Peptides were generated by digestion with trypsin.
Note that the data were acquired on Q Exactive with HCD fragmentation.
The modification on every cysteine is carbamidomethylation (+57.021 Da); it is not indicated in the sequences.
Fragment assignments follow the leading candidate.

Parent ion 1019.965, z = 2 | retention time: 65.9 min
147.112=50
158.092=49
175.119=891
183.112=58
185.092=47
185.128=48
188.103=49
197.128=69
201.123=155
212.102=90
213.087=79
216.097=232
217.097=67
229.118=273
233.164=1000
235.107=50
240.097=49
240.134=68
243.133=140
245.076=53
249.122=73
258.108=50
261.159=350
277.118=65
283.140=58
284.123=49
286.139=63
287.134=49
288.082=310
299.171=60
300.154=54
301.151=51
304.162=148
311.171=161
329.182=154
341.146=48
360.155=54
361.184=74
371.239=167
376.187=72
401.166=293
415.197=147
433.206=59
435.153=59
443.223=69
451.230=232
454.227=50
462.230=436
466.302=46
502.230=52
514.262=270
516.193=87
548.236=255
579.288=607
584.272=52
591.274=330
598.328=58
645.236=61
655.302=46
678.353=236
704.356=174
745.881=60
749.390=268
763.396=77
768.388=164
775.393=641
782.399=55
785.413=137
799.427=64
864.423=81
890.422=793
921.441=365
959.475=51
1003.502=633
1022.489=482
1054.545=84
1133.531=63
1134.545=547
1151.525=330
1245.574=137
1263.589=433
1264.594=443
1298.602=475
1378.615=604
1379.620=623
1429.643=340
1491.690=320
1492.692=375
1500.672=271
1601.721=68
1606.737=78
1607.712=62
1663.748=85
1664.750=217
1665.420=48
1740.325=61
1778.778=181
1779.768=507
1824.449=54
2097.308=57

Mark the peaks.
158.09 y1-17
175.12 y1
185.13 int. AL
201.12 int. LD-28
229.12 int. LD
233.16 a2
243.13 int. LE
245.08 int. DE
261.16 b2
286.14 int. LDG
288.08 int. DGD
300.15 int. IDA
361.18 y3
376.19 b3
401.17 int. LDGD
415.20 b4-18
433.21 b4
462.23 y4
548.24 b5
591.27 y5
704.36 y6
775.39 y7
890.42 y8
1003.50 y9
1134.55 y10
1245.57 y11-18
1263.59 y11
1264.59 y11 iso1
1378.62 y12
1379.62 y12 iso1
1491.69 y13
1492.69 y13 iso1
1606.74 y14
1663.75 y15
1778.78 y16

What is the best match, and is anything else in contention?
FLDGDLDEMIDALETADR
Conf.: 99%
Could also be: none

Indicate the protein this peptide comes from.
Peptide chain release factor 1 (prfA, B5Y8S6, Coprothermobacter proteolyticus), residues 332 to 349.